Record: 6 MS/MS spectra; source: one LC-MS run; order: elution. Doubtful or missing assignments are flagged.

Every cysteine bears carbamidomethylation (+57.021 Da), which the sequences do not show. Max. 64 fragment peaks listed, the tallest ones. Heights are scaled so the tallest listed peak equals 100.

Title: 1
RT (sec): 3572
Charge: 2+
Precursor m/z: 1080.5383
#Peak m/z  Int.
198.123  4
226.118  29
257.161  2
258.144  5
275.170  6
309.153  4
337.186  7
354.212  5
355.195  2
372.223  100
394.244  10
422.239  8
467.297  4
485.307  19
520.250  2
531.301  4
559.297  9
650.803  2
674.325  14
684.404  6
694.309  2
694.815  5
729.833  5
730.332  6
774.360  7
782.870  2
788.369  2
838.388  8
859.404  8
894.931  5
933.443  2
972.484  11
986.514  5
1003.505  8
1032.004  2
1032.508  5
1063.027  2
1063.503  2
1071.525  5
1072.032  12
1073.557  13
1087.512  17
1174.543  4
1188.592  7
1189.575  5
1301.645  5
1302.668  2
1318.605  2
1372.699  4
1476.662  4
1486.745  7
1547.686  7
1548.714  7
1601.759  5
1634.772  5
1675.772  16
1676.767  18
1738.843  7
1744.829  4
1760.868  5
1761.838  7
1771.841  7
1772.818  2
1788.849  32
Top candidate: PGPGLHDNAIDSGSSAAQLPQK [very strong, 99%]
Order taken from the database: P3-G4, G13-S14, S15-A16, Q21-K22
Peak identities: 198.123: PQ-CO internal, 226.118: PQ internal, 257.161: y2-H2O, 258.144: y2-NH3, 275.170: y2, 309.153: b4, 354.212: y3-H2O, 355.195: y3-NH3, 372.223: y3, 394.244: a5, 422.239: b5, 467.297: y4-H2O, 485.307: y4, 520.250: PGLHD internal, 531.301: a6, 559.297: b6, 650.803: b14-H2O++, 674.325: b7, 684.404: y6, 694.309: b15-H2O++, 694.815: b15-NH3++, 729.833: b16-H2O++, 730.332: b16-NH3++, 774.360: b17++, 788.369: b8, 838.388: b18++, 859.404: b9, 894.931: b19++, 972.484: b10, 986.514: y10, 1003.505: y20++, 1032.004: y21++, 1032.508: y21++ 13C, 1071.525: precursor-H2O++, 1072.032: precursor-NH3++, 1073.557: y11, 1087.512: b11, 1174.543: b12, 1188.592: y12, 1301.645: y13, 1318.605: b14, 1372.699: y14, 1476.662: b16, 1486.745: y15, 1547.686: b17, 1601.759: y16, 1675.772: b18, 1676.767: b18 13C, 1738.843: y17, 1771.841: b19-NH3, 1788.849: b19

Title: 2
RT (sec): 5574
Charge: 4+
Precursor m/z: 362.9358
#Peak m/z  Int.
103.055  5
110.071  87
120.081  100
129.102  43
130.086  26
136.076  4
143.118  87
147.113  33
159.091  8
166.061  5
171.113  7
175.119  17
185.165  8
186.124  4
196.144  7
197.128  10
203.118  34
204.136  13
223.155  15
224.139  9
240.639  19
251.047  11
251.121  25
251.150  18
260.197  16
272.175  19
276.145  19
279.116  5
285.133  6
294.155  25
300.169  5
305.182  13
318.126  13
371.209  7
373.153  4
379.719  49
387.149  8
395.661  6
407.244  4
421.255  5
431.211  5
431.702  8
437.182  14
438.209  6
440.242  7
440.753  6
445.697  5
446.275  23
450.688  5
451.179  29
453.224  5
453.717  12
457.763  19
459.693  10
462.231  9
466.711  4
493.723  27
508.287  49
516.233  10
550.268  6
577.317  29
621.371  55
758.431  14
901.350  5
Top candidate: QLFHPEQLITGK with a calcium ion in place of two protons (+37.947 Da); the site is not settled [strong, 90%]
Peak identities: 110.071: Imm-H, 120.081: Imm-F, 129.102: y1-H2O, 130.086: y1-NH3, 147.113: y1, 186.124: y2-H2O, 204.136: y2, 224.139: b2-H2O, 305.182: y3, 371.209: b3-H2O, 387.149: b6-NH3++, 395.661: b6++, 450.688: b7-H2O++, 451.179: b7-NH3++, 453.224: y8-H2O++, 453.717: y8-NH3++, 459.693: b7++, 462.231: y8++, 516.233: b8++, 901.350: b7-NH3

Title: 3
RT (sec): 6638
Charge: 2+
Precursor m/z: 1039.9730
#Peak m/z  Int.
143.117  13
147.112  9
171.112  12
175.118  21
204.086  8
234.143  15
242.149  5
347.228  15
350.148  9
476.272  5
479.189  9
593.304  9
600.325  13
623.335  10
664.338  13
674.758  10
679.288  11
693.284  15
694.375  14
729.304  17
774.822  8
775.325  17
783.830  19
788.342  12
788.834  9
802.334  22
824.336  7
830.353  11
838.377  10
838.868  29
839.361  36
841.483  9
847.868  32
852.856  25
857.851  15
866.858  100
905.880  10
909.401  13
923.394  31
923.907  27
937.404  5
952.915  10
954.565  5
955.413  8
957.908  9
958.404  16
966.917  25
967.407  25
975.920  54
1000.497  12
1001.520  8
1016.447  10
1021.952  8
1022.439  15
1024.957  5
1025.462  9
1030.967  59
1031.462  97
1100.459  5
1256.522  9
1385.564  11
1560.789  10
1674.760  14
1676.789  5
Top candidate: no reliable match

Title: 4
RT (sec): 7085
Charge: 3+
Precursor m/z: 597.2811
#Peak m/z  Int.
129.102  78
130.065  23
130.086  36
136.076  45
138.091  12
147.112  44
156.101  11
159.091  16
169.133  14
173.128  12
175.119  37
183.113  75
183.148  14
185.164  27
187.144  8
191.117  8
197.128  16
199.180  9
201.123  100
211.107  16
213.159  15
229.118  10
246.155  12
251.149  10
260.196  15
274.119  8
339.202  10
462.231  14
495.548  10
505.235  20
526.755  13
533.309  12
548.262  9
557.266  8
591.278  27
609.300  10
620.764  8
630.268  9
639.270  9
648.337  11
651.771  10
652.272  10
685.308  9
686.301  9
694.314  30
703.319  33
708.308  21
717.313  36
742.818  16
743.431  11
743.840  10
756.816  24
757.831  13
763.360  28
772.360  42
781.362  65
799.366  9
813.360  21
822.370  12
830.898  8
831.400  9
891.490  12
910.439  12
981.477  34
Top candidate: EVGVYEALKDDSWLK with a calcium ion in place of two protons (+37.947 Da) (unlocalised) [strong, 90%]
Peak identities: 129.102: y1-H2O, 130.086: y1-NH3, 136.076: Imm-Y, 147.112: y1, 159.091: Imm-W, 201.123: a2, 211.107: b2-H2O, 229.118: b2, 260.196: y2, 274.119: SW internal, 505.235: b9-H2O++, 533.309: y4, 548.262: b5, 591.278: precursor-H2O+++, 620.764: b11-NH3++, 648.337: y5, 694.314: y11-H2O++, 703.319: y11++, 743.840: y12-H2O++, 756.816: b13-H2O++, 763.360: y6, 772.360: y13-H2O++, 781.362: y13++, 813.360: b14-H2O++, 822.370: b14++, 830.898: y14++, 831.400: y14++ 13C

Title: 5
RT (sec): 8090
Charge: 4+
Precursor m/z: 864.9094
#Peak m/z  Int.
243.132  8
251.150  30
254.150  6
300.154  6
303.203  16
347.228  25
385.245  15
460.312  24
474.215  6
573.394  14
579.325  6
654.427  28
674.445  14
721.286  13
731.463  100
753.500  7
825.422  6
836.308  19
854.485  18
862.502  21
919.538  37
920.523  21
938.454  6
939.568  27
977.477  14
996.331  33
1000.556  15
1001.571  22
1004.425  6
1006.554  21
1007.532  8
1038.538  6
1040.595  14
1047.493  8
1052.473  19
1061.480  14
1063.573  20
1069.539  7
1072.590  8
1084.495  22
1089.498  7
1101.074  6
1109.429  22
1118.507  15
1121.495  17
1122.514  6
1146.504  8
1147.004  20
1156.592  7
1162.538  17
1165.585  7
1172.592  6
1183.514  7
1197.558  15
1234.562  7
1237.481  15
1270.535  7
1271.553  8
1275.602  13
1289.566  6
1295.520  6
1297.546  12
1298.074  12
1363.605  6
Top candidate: KESESCDCLQGFQLTHSLGGGTGSGMGTLLISK picked at isotope +1 [strong, 85%]
Order taken from the database: K1-E4, S5-C6, G11-S17, L18-G19, I31-K33
Peak identities: 347.228: y3, 385.245: GTLL internal, 460.312: y4, 474.215: b4, 573.394: y5, 674.445: y6, 721.286: b6, 731.463: y7, 836.308: b7, 862.502: y8, 919.538: y9, 996.331: b8, 1004.425: b17++, 1006.554: y10, 1052.473: b18-NH3++, 1063.573: y11, 1089.498: b19++, 1101.074: y23-H2O++, 1109.429: b9, 1146.504: b21++, 1147.004: b21++ 13C, 1165.585: y24-NH3++, 1237.481: b10, 1297.546: b25++

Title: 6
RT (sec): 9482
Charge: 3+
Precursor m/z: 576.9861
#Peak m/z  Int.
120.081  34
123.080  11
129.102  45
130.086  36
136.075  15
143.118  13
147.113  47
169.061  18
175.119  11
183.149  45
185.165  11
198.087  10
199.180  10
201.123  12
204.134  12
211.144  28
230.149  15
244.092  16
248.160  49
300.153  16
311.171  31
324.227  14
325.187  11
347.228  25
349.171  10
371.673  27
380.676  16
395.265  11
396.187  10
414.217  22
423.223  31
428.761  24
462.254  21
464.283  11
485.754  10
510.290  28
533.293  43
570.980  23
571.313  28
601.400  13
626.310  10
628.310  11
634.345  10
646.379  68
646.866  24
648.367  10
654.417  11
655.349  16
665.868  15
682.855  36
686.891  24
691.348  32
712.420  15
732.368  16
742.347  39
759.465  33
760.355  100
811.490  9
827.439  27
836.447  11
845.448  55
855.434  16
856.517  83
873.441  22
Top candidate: no confident match

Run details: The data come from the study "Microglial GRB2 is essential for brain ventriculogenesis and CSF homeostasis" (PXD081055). The sample under study is from Mus musculus. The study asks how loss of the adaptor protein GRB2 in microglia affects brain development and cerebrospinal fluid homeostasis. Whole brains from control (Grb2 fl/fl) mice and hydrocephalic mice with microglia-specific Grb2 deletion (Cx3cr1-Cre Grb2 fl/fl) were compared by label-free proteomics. Recorded for this sample: material: whole brain; genotype: microglia-specific Grb2 knockout (Cx3cr1-Cre Grb2 fl/fl); health: hydrocephalus. The digestion used trypsin. Instrument and fragmentation method: Q Exactive Plus, HCD.